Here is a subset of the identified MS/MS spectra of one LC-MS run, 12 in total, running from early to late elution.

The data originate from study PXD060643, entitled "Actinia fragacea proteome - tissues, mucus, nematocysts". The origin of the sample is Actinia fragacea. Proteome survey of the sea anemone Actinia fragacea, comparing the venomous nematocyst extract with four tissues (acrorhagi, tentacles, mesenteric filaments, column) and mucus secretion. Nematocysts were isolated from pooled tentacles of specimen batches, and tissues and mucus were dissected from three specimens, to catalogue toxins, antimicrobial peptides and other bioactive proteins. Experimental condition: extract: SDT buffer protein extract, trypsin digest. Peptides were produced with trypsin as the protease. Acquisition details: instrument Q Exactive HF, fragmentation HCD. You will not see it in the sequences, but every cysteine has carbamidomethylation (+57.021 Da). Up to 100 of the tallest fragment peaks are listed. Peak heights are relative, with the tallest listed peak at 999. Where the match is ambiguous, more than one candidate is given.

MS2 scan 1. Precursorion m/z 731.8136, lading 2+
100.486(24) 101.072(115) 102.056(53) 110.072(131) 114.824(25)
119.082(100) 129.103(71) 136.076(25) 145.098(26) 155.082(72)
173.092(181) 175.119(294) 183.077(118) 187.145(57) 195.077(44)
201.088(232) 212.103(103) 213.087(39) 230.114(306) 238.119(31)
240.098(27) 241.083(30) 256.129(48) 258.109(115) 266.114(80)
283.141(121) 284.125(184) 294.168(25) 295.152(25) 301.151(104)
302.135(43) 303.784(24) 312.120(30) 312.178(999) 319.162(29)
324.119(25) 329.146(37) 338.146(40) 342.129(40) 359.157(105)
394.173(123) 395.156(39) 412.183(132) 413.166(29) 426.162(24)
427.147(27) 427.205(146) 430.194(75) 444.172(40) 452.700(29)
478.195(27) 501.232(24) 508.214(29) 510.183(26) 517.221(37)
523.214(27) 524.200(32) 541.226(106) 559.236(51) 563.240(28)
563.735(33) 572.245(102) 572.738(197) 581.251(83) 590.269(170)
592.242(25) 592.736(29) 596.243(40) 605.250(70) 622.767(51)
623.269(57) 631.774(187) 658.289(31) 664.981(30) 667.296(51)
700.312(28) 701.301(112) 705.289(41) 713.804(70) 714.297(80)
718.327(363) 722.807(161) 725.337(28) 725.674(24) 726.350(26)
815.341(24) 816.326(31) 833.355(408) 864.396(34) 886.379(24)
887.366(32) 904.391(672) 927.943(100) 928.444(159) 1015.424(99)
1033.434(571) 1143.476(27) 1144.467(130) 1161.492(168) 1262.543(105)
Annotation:
- 175.119: y1
- 312.178: y2
- 427.205: y3
- 590.269: y4
- 718.327: y5
- 833.355: y6
- 904.391: y7
- 452.700: y7(2+)
- 1033.434: y8
- 517.221: y8(2+)
- 1161.492: y9
- 581.251: y9(2+)
- 1262.543: y10
- 631.774: y10(2+)
- 667.296: y11(2+)
- 201.088: b2
- 302.135: b3
- 430.194: b4
- 559.236: b5
- 294.168: y2-18
- 295.152: y2-17
- 700.312: y5-18
- 701.301: y5-17
- 815.341: y6-18
- 816.326: y6-17
- 886.379: y7-18
- 887.366: y7-17
- 1015.424: y8-18
- 508.214: y8-18(2+)
- 1143.476: y9-18
- 1144.467: y9-17
- 572.245: y9-18(2+)
- 572.738: y9-17(2+)
- 622.767: y10-18(2+)
- 658.289: y11-18(2+)
- 183.077: b2-18
- 284.125: b3-18
- 412.183: b4-18
- 413.166: b4-17
- 541.226: b5-18
- 102.056: a1
- 173.092: a2
- 722.807: precursor-18(2+)
- 212.103: int TQ-18
- 230.114: int TQ
- 240.098: int QE-18
- 258.109: int QE
- 283.141: int ATQ-18
- 301.151: int ATQ
- 329.146: int QEA
- 359.157: int TQE
- 444.172: int QEAD
- 478.195: int ADQY
- 101.072: imm(Q)
- 110.072: imm(H)
- 136.076: imm(Y)
- 623.269: y10-18(2+) iso1
Peptide: EATQEADQYDHR
Estimated confidence: firm
From protein: Tropomyosin-2-like (LOC116295717, A0A6P8I3W1)
Order not shown by the fragments: none

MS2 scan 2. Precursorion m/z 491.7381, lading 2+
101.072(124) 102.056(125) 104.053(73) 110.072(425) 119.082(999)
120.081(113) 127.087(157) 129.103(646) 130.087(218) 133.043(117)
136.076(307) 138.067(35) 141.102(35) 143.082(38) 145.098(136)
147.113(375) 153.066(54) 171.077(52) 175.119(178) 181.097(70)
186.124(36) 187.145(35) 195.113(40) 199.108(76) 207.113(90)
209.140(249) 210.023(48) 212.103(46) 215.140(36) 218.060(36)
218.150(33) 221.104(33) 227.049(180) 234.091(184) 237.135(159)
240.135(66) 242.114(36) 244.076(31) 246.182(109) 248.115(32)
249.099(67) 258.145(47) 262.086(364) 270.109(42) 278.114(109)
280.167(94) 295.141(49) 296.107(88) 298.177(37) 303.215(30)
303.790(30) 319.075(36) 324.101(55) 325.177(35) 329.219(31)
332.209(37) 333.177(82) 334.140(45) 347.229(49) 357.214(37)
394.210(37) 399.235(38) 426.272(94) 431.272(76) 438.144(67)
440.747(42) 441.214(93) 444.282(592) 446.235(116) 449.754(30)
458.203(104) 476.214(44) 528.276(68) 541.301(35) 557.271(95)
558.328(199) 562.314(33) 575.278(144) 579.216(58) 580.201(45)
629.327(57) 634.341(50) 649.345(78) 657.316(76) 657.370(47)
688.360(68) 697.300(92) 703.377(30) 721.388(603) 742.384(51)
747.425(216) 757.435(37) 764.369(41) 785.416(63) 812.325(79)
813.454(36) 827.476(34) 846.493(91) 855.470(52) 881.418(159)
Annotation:
- 147.113: y1
- 246.182: y2
- 347.229: y3
- 444.282: y4
- 558.328: y5
- 721.388: y6
- 881.418: y7
- 441.214: y7(2+)
- 262.086: b2
- 129.103: y1-18
- 130.087: y1-17
- 329.219: y3-18
- 426.272: y4-18
- 541.301: y5-17
- 703.377: y6-18
- 244.076: b2-18
- 234.091: a2
- 280.167: int PTV-18
- 298.177: int PTV
- 438.144: int CYN
- 476.214: int YNPT
- 133.043: imm(C(cam))
- 136.076: imm(Y)
Peptide: TCYNPTVK
Estimated confidence: firm
From protein: Uncharacterized protein LOC116295159 (LOC116295159, A0A6P8HTM5)
Order not shown by the fragments: none

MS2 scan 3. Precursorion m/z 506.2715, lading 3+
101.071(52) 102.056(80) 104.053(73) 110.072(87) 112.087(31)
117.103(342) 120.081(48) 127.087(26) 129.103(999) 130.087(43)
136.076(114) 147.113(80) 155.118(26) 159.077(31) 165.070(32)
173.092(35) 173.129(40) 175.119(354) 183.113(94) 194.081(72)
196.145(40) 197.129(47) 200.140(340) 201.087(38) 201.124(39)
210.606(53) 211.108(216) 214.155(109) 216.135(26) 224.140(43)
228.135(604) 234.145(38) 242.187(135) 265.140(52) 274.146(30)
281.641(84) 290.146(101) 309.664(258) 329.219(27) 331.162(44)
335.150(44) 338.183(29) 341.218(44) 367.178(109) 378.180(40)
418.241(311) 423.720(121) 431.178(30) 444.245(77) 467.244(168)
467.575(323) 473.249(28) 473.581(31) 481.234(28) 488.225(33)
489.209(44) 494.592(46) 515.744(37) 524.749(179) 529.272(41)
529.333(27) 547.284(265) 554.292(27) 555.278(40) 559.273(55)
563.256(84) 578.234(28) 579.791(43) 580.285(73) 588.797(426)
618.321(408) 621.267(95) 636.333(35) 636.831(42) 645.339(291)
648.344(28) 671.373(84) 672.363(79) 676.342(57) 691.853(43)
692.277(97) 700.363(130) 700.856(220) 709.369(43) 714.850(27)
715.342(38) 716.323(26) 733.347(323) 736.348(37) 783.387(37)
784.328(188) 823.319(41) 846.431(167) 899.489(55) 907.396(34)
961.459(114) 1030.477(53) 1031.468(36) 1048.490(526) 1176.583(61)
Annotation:
- 175.119: y1
- 290.146: y2
- 418.241: y3
- 547.284: y4
- 274.146: y4(2+)
- 618.321: y5
- 309.664: y5(2+)
- 733.347: y6
- 367.178: y6(2+)
- 846.431: y7
- 423.720: y7(2+)
- 961.459: y8
- 481.234: y8(2+)
- 1048.490: y9
- 524.749: y9(2+)
- 1176.583: y10
- 588.797: y10(2+)
- 645.339: y11(2+)
- 709.369: y12(2+)
- 473.249: y12(3+)
- 228.135: b2
- 341.218: b3
- 671.373: b6
- 899.489: b8
- 529.272: y4-18
- 265.140: y4-18(2+)
- 715.342: y6-18
- 716.323: y6-17
- 1030.477: y9-18
- 1031.468: y9-17
- 515.744: y9-18(2+)
- 579.791: y10-18(2+)
- 580.285: y10-17(2+)
- 636.333: y11-18(2+)
- 636.831: y11-17(2+)
- 700.363: y12-18(2+)
- 700.856: y12-17(2+)
- 211.108: b2-17
- 200.140: a2
- 173.092: int AE-28
- 201.087: int AE
- 216.135: int KS
- 242.187: int LK
- 329.219: int LKS
- 331.162: int KSD
- 431.178: int SDLD
- 444.245: int LKSD
- 101.071: imm(Q)
- 102.056: imm(E)
- 112.087: imm(R-17)
- 473.581: y12(3+) iso1
Peptide: VQLKSDLDAEKDR
Estimated confidence: firm
From protein: Major antigen-like (LOC116302485, A0A6P8ILG1)
Order not shown by the fragments: none

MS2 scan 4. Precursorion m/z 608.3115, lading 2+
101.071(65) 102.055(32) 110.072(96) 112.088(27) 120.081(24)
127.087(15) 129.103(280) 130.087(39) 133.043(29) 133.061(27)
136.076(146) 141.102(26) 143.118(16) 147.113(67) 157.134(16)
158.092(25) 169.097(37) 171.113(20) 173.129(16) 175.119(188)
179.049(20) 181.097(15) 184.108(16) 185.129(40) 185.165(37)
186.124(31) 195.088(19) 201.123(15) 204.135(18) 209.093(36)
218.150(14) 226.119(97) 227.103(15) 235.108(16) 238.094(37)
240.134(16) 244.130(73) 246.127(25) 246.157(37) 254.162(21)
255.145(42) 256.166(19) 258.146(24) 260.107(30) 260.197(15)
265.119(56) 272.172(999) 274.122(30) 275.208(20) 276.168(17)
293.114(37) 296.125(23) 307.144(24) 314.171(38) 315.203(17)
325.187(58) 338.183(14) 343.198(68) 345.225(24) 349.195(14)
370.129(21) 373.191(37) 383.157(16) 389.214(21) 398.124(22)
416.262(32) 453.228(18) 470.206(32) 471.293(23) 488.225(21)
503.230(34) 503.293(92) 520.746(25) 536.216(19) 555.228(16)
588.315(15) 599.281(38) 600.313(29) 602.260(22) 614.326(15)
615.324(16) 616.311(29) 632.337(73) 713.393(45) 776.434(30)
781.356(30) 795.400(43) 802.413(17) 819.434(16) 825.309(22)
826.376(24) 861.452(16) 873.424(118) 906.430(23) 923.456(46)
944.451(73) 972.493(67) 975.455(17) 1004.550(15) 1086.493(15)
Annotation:
- 175.119: y1
- 272.172: y2
- 600.313: y5
- 713.393: y6
- 873.424: y7
- 972.493: y8
- 244.130: b2
- 343.198: b3
- 503.230: b4
- 616.311: b5
- 944.451: b8
- 158.092: y1-17
- 254.162: y2-18
- 255.145: y2-17
- 226.119: b2-18
- 227.103: b2-17
- 325.187: b3-18
- 599.281: b5-17
- 315.203: a3
- 588.315: a5
- 246.127: int CI-28
- 260.107: int VC
- 274.122: int CI
- 373.191: int VCI
- 112.088: imm(R-17)
- 133.043: imm(C(cam))
Peptide: DKVCIVNDPR
Estimated confidence: firm
From protein: Bleomycin hydrolase (LOC116295917, A0A6P8I4L2)
Order not shown by the fragments: D1-K2, V6-D8

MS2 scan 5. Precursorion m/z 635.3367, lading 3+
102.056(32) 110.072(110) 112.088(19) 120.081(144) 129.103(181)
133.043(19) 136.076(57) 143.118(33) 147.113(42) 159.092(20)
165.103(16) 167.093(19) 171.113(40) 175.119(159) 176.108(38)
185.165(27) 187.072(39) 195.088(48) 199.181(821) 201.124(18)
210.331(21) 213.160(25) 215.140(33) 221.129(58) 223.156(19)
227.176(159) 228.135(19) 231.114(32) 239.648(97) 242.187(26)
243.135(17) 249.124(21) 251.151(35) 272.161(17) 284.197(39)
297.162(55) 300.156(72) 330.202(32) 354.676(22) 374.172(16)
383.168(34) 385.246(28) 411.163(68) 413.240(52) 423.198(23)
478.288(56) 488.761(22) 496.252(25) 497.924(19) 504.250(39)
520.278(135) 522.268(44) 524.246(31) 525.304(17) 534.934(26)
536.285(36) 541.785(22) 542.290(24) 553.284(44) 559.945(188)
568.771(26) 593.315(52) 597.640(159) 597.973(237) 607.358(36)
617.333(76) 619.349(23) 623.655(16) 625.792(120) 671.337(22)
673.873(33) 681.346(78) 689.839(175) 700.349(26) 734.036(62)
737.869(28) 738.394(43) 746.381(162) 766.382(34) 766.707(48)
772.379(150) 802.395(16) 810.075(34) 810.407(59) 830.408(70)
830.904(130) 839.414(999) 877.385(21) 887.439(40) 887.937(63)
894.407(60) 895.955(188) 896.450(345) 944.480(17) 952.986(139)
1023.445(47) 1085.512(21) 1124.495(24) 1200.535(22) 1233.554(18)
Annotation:
- 175.119: y1
- 478.288: y3
- 239.648: y3(2+)
- 593.315: y4
- 297.162: y4(2+)
- 354.676: y5(2+)
- 894.407: y7
- 504.250: y8(2+)
- 568.771: y9(2+)
- 625.792: y10(2+)
- 689.839: y11(2+)
- 746.381: y12(2+)
- 839.414: y14(2+)
- 559.945: y14(3+)
- 895.955: y15(2+)
- 597.640: y15(3+)
- 227.176: b2
- 284.197: b3
- 413.240: b4
- 877.385: y7-17
- 1233.554: y10-17
- 737.869: y12-17(2+)
- 802.395: y13-17(2+)
- 830.408: y14-18(2+)
- 830.904: y14-17(2+)
- 887.439: y15-17(2+)
- 525.304: b10-18(2+)
- 199.181: a2
- 385.246: a4
- 143.118: int IG-28
- 171.113: int IG
- 187.072: int GE
- 215.140: int EI-28
- 242.187: int IK
- 243.135: int EI
- 300.156: int IGE
- 102.056: imm(E)
- 112.088: imm(R-17)
- 120.081: imm(F)
- 597.973: y15(3+) iso1
- 887.937: y15-17(2+) iso1
- 896.450: y15(2+) iso1
Peptide: IIGEIKNELGEDDFRR
Estimated confidence: firm
From protein: Hemicentin-1-like (LOC116297261, A0A6P8I0R0)
Order not shown by the fragments: G10-E11, F14-R15

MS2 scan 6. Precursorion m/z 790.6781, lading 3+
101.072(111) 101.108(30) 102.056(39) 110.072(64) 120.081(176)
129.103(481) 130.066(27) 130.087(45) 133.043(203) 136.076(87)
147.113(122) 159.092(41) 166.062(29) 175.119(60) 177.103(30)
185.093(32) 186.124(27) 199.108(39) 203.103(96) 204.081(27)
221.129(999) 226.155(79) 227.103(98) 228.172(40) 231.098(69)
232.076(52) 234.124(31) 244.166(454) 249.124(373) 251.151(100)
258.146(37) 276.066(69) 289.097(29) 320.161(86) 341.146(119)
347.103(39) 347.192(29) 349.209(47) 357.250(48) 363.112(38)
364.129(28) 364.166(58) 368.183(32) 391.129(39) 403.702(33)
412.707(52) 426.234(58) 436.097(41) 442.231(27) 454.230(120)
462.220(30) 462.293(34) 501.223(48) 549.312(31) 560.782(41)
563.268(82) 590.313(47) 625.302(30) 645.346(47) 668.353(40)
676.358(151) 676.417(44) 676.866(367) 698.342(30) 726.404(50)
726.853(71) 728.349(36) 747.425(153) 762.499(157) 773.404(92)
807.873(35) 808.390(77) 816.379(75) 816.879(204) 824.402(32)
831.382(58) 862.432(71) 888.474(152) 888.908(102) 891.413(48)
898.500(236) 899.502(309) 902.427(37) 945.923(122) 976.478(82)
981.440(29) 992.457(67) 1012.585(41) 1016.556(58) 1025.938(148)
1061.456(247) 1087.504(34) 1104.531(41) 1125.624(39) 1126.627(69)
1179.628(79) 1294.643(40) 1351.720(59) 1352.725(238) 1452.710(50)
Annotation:
- 147.113: y1
- 244.166: y2
- 357.250: y3
- 645.346: y5
- 1016.556: y9
- 1179.628: y10
- 590.313: y10(2+)
- 1294.643: y11
- 1452.710: y13
- 726.853: y13(2+)
- 808.390: y14(2+)
- 945.923: y16(2+)
- 1025.938: y17(2+)
- 1061.456: y18(2+)
- 249.124: b2
- 320.161: b3
- 129.103: y1-18
- 130.087: y1-17
- 226.155: y2-18
- 221.129: a2
- 347.103: int ACD
- 436.097: int CDC
- 101.072: imm(Q)
- 101.108: imm(K)
- 120.081: imm(F)
- 133.043: imm(C(cam))
- 136.076: imm(Y)
Peptide: TFACDCYGTDYKGSVCQLPK
Estimated confidence: firm
From protein: EGF and laminin G domain-containing protein-like (LOC116295432, A0A6P8HRT5)
Order not shown by the fragments: T1-F2, D5-C6, G8-T9, K12-V15, C16-Q17

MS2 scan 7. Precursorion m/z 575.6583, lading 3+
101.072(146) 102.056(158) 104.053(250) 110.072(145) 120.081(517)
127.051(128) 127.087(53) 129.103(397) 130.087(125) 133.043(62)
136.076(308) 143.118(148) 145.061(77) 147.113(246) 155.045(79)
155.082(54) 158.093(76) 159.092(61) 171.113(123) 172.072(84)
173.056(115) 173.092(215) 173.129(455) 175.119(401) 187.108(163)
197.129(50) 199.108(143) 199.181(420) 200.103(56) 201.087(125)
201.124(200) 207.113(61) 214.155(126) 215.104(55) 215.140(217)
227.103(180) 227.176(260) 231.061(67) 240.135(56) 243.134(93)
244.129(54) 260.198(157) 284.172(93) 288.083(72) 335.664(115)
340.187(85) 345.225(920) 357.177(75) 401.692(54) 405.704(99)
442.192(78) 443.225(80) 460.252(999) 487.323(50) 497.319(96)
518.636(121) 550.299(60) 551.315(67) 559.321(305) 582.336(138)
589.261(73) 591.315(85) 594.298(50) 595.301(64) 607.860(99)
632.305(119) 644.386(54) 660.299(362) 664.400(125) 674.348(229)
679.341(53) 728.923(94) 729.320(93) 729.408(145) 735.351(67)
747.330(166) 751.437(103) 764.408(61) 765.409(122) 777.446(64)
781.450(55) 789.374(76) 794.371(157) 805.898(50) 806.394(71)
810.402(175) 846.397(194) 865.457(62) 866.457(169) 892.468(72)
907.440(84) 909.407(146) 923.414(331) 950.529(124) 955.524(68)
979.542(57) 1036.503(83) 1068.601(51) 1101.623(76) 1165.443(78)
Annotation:
- 147.113: y1
- 260.198: y2
- 1101.623: y9
- 551.315: y9(2+)
- 607.860: y10(2+)
- 664.400: y11(2+)
- 728.923: y12(2+)
- 777.446: y13(2+)
- 518.636: y13(3+)
- 172.072: b2
- 129.103: y1-18
- 130.087: y1-17
- 155.045: b2-17
- 102.056: imm(E)
Peptide: GNPELLTENRVEILK
Estimated confidence: good
From protein: Protein-L-isoaspartate O-methyltransferase (LOC116293416, A0A6P8HNT2)
Order not shown by the fragments: G1-N2, T7-I13

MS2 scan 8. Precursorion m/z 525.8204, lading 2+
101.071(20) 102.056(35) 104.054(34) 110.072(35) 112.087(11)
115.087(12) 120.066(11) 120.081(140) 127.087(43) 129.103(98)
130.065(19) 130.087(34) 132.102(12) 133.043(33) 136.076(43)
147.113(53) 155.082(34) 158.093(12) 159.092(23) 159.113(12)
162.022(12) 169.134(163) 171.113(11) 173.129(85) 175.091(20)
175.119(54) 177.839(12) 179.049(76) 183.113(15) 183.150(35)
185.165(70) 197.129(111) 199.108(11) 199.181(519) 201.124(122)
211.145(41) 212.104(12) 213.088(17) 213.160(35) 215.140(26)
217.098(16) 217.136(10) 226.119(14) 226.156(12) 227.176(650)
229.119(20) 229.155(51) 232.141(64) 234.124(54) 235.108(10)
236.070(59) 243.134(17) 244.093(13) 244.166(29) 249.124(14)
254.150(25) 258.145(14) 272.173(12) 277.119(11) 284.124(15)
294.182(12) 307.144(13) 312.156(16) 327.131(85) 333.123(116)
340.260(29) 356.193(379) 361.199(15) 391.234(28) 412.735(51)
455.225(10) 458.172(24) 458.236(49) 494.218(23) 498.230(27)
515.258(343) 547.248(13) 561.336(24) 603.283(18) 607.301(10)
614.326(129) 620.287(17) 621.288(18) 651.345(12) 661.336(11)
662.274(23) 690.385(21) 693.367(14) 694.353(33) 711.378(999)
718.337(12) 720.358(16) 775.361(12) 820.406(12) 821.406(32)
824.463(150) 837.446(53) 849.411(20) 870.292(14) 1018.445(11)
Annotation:
- 175.119: y1
- 232.141: y2
- 458.236: y4
- 515.258: y5
- 614.326: y6
- 711.378: y7
- 356.193: y7(2+)
- 824.463: y8
- 412.735: y8(2+)
- 227.176: b2
- 340.260: b3
- 158.093: y1-17
- 498.230: y5-17
- 249.124: y5-18(2+)
- 693.367: y7-18
- 694.353: y7-17
- 199.181: a2
- 127.087: int GP-28
- 155.082: int GP
- 169.134: int PV-28
- 183.150: int IP-28
- 197.129: int PV
- 211.145: int IP
- 254.150: int PVG
- 284.124: int GPE
- 102.056: imm(E)
- 112.087: imm(R-17)
Peptide: LIIPVGPEGR
Estimated confidence: firm
From protein: Protein-L-isoaspartate O-methyltransferase (LOC116293416, A0A6P8HNT2)
Order not shown by the fragments: P7-E8

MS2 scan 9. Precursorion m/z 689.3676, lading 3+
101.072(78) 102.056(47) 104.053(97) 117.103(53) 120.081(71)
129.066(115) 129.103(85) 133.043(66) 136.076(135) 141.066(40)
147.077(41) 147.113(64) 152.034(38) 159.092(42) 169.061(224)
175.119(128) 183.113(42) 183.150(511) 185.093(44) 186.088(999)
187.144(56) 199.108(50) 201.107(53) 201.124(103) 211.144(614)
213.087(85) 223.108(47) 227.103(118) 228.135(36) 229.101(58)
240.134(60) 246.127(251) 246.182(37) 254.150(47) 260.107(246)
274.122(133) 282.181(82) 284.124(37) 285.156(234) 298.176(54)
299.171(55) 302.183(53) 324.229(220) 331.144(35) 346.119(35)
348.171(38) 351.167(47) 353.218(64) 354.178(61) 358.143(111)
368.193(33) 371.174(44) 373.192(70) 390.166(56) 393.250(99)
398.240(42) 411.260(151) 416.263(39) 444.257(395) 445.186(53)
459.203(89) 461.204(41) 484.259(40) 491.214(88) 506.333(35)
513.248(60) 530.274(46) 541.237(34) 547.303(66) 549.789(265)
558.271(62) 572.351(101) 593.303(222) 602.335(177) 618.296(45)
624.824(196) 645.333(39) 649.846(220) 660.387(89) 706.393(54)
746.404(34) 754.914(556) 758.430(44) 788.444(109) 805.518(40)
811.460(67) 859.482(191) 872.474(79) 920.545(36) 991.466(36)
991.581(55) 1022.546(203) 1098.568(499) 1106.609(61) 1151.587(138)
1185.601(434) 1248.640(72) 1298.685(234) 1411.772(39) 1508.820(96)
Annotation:
- 175.119: y1
- 444.257: y4
- 572.351: y5
- 758.430: y6
- 872.474: y7
- 1098.568: y9
- 549.789: y9(2+)
- 1185.601: y10
- 593.303: y10(2+)
- 1298.685: y11
- 649.846: y11(2+)
- 1411.772: y12
- 706.393: y12(2+)
- 1508.820: y13
- 754.914: y13(2+)
- 811.460: y14(2+)
- 186.088: b2
- 285.156: b3
- 445.186: b4
- 558.271: b5
- 746.404: y13-17(2+)
- 169.061: b2-17
- 530.274: a5
- 183.113: int IS-18
- 183.150: int LP-28
- 185.093: int SP
- 199.108: int PE-28
- 201.124: int IS
- 211.144: int LP
- 227.103: int PE
- 228.135: int QV
- 246.127: int CL-28
- 260.107: int VC
- 274.122: int CL
- 298.176: int ISP
- 324.229: int LPI
- 371.174: int CLP
- 373.192: int VCL
- 398.240: int KPAT
- 411.260: int PIIS
- 484.259: int CLPI
- 101.072: imm(Q)
- 102.056: imm(E)
- 133.043: imm(C(cam))
- 159.092: imm(W)
Peptide: GQVCLPIISPENWKPATR
Estimated confidence: firm
From protein: E2 ubiquitin-conjugating enzyme (LOC116296149, A0A6P8I5F4)
Order not shown by the fragments: G1-Q2, P10-E11, P15-T17
Likely also present: SSPDADSVILFVK/2 at m/z 689.37, with y1 147.113, y2 246.182, y3 393.250, y4 506.333, y7 805.518, y8 920.545, y9 991.581, y10 1106.609

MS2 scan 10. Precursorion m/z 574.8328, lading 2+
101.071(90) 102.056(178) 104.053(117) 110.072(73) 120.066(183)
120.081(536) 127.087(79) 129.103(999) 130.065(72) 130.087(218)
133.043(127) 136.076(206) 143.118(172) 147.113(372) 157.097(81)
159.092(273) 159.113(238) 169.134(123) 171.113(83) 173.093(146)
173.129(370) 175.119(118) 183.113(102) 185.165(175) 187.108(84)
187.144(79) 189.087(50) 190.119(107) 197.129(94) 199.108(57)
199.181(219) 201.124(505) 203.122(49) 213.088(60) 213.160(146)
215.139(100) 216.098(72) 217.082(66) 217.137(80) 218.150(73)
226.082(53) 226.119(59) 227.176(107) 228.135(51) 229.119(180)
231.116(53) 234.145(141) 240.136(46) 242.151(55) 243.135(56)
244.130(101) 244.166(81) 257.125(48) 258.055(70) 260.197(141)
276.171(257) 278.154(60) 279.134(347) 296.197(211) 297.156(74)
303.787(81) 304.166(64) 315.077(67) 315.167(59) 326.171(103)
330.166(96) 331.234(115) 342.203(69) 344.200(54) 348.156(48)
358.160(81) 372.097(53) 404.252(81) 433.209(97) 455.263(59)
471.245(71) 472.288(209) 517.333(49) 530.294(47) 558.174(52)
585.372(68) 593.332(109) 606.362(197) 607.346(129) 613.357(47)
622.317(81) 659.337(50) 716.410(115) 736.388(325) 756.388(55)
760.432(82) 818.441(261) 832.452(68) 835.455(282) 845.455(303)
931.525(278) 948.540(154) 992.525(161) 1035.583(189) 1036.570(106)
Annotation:
- 147.113: y1
- 260.197: y2
- 331.234: y3
- 607.346: y5
- 736.388: y6
- 835.455: y7
- 948.540: y8
- 1035.583: y9
- 201.124: b2
- 129.103: y1-18
- 130.087: y1-17
- 183.113: b2-18
- 296.197: b3-18
- 173.129: a2
- 342.203: int LVE
- 348.156: int FEA
- 102.056: imm(E)
- 120.081: imm(F)
Peptide: ISLVEFEALK
Estimated confidence: firm
From protein: Protein bicaudal D homolog 2-like (LOC116301413, A0A6P8II05)
Order not shown by the fragments: F6-E7

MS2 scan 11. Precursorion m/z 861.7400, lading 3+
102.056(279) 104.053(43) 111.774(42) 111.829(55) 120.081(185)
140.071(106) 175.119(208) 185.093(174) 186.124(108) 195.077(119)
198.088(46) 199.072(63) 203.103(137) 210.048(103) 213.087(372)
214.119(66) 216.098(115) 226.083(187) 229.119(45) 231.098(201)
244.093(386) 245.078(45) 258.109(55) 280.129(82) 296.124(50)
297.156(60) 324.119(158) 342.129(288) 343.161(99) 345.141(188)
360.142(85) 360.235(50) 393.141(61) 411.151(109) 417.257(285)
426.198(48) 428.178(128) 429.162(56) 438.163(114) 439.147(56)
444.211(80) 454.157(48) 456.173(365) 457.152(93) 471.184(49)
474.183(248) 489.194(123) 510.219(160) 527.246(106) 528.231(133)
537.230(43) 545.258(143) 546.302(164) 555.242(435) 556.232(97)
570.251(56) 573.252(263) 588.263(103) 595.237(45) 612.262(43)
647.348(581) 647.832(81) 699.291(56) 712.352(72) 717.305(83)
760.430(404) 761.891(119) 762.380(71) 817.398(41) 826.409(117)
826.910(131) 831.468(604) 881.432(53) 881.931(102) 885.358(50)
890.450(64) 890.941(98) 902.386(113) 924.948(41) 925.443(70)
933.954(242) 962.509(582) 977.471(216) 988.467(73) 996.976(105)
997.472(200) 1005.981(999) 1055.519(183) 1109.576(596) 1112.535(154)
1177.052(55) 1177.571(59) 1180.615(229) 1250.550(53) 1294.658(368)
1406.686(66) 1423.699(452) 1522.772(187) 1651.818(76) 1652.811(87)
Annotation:
- 175.119: y1
- 360.235: y3
- 417.257: y4
- 546.302: y5
- 647.348: y6
- 760.430: y7
- 831.468: y8
- 962.509: y9
- 1109.576: y10
- 1180.615: y11
- 1294.658: y12
- 647.832: y12(2+)
- 1423.699: y13
- 712.352: y13(2+)
- 1522.772: y14
- 761.891: y14(2+)
- 1651.818: y15
- 826.409: y15(2+)
- 933.954: y17(2+)
- 977.471: y18(2+)
- 1005.981: y19(2+)
- 1055.519: y20(2+)
- 1112.535: y21(2+)
- 1177.052: y22(2+)
- 231.098: b2
- 360.142: b3
- 474.183: b4
- 573.252: b5
- 717.305: b7
- 1406.686: y13-17
- 817.398: y15-18(2+)
- 881.432: y16-18(2+)
- 881.931: y16-17(2+)
- 924.948: y17-18(2+)
- 925.443: y17-17(2+)
- 996.976: y19-18(2+)
- 997.472: y19-17(2+)
- 213.087: b2-18
- 342.129: b3-18
- 456.173: b4-18
- 457.152: b4-17
- 555.242: b5-18
- 612.262: b6-18
- 699.291: b7-18
- 102.056: a1
- 203.103: a2
- 545.258: a5
- 186.124: int GK
- 198.088: int SQ-18
- 214.119: int NV
- 216.098: int SQ
- 226.083: int EN-18
- 229.119: int EV
- 244.093: int EN
- 258.109: int QE
- 343.161: int ENV
- 345.141: int TEN
- 444.211: int TENV
- 104.053: imm(M)
- 120.081: imm(F)
- 826.910: y15(2+) iso1
- 1652.811: y15 iso1
Peptide: ETENVGSSQEVENAFMALTEGGKR
Estimated confidence: firm
From protein: Spectrin alpha chain, non-erythrocytic 1-like (LOC116308157, A0A6P8J9G7)
Order not shown by the fragments: E1-T2, S8-Q9, G22-K23

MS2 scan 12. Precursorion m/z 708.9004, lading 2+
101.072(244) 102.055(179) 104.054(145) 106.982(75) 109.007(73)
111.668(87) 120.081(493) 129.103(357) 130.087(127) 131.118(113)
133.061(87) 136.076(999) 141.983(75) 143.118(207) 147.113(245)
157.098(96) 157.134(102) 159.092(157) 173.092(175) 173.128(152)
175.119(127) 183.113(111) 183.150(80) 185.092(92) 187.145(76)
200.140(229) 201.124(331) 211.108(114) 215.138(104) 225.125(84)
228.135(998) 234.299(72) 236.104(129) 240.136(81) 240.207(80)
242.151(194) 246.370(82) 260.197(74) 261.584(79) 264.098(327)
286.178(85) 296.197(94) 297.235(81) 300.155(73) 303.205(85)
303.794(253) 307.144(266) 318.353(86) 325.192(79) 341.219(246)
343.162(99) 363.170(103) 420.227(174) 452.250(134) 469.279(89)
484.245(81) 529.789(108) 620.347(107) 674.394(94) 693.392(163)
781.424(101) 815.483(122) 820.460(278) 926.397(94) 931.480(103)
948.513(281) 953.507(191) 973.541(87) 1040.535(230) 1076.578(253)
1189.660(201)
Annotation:
- 147.113: y1
- 307.144: y2
- 420.227: y3
- 620.347: y5
- 820.460: y7
- 948.513: y8
- 1076.578: y9
- 1189.660: y10
- 228.135: b2
- 341.219: b3
- 469.279: b4
- 129.103: y1-18
- 130.087: y1-17
- 529.789: y9-18(2+)
- 211.108: b2-17
- 452.250: b4-17
- 693.392: b6-17
- 200.140: a2
- 101.072: imm(Q)
Peptide: LNLQQISSLLCK
Estimated confidence: firm
From protein: GTPase-activating protein and VPS9 domain-containing protein 1-like (LOC116290189, A0A6P8HDB2)
Order not shown by the fragments: L1-N2, I6-S7, S8-L9